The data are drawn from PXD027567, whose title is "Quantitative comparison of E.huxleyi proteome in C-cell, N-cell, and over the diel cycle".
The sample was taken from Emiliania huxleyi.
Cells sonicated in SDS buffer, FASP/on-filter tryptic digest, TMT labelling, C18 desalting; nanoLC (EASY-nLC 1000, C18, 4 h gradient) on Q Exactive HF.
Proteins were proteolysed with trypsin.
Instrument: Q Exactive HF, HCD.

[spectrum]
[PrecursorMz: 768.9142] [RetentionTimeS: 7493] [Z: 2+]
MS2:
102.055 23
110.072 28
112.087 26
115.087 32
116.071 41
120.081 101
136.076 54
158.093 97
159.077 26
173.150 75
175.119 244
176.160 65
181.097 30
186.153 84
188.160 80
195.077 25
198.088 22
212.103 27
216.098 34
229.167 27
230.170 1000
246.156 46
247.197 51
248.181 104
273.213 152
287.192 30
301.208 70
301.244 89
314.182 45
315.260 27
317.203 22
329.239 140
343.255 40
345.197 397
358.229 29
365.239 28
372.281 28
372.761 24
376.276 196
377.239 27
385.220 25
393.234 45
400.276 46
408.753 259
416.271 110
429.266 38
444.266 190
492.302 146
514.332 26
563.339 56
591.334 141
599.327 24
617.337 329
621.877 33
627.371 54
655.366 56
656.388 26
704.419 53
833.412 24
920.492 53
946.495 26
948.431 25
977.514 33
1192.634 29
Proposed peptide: (tmt)-DVFLTDGASAGVR
Confidence: 99%
Modified residues: a TMT 6/10/11-plex tag on the N-terminus; Precursor mass error: -0.5 ppm; Bond coverage: 7 of 12; Neutral mass: 1535.814 Da
Annotation: y_1 at 175.119; y_7 at 617.337; y_9 at 833.412; y_10 at 946.495; y_12 at 1192.634; b_1 at 345.197; b_2 at 444.266; b_3 at 591.334; b_4 at 704.419; b_6 at 920.492; b_7 at 977.514; y_1-NH3 at 158.093; y_3-NH3 at 314.182; y_4-NH3 at 385.220; y_7-H2O at 599.327; a_1 at 317.203; a_2 at 416.271; a_3 at 563.339; GAS-H2O internal at 198.088; GAS internal at 216.098; R-NH3 immonium at 112.087; F immonium at 120.081; whole tag at 230.170